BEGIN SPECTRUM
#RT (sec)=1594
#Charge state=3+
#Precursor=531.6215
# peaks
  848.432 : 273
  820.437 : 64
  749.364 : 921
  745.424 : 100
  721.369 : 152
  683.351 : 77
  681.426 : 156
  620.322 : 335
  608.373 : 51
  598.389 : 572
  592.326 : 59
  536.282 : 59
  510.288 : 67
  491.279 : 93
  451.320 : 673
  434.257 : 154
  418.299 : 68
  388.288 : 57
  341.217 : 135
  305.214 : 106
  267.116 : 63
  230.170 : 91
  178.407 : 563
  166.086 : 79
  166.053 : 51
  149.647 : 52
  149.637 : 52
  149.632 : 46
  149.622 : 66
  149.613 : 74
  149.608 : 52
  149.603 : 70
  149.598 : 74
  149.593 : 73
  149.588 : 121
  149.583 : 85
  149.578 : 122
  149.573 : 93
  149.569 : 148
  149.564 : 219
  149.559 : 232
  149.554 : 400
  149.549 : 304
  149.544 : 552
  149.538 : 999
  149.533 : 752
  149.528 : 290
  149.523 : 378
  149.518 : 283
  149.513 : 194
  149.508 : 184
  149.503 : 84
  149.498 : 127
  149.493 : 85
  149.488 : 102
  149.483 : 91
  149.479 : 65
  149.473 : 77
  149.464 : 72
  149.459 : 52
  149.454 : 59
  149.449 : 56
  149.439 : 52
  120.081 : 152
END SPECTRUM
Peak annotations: 451.320 [y1], 598.389 [y2], 745.424 [y3], 434.257 [b1], 491.279 [b2], 620.322 [b3], 749.364 [b4], 848.432 [b5], 681.426 [y3-CH4SO], 592.326 [a3], 721.369 [a4], 820.437 [a5], 510.288 [prec-CH4SO+++], 120.081 [immonium F], 305.214 [tag ion]
Call: [TMTpro]-EGEEVM[Oxidation]FK[TMTpro]
Reliability: very strong, 99%
PTMs: a TMTpro tag on the N-terminus, oxidation on M6 and a TMTpro tag on K8
Elemental formula: C58[13C]14H115N11[15N]4O22S
Calculated monoisotopic mass: 1591.8413 Da
Share of listed intensity explained: 32%
Cleavages seen: 7 of 7
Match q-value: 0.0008
Source protein: Cytoplasmic dynein 1 heavy chain 1 (DYNC1H1, Q14204)
Observed mass: 1591.843 Da

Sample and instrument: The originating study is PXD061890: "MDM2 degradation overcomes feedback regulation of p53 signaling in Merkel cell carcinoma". The sample was prepared from Homo sapiens. The digestion used trypsin. Mass spectrometer: Orbitrap Fusion Lumos. Fragmentation method: HCD.